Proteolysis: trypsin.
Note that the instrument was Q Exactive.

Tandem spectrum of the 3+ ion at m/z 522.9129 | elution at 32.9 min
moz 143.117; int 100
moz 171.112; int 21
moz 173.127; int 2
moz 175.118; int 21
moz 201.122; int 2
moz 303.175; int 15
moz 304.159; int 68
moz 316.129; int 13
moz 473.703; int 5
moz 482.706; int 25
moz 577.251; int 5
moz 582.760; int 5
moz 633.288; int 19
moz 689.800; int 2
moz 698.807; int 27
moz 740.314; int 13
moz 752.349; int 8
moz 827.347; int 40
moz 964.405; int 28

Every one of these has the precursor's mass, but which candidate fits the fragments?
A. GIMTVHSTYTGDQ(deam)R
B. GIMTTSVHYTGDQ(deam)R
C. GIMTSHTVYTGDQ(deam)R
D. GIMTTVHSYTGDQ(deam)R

D
Counting the matched b and y ions gives 8 for A, 8 for B, 8 for C and 11 for D.

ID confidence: 0.98
Ion assignments: y1 +R at 175.12; y2 +Q(deam) at 304.16; y5 +TGD at 577.25; y6 +Y at 740.31; y7 +S at 827.35; y8 +H at 964.41; y8++ at 482.71; y10++ +TV at 582.76; y11++ +T at 633.29; y12++ +M at 698.81; b2 +GI at 171.11; y8-H2O++ at 473.70; y12-H2O++ at 689.80; a2 at 143.12; internal TV-CO at 173.13; internal TV at 201.12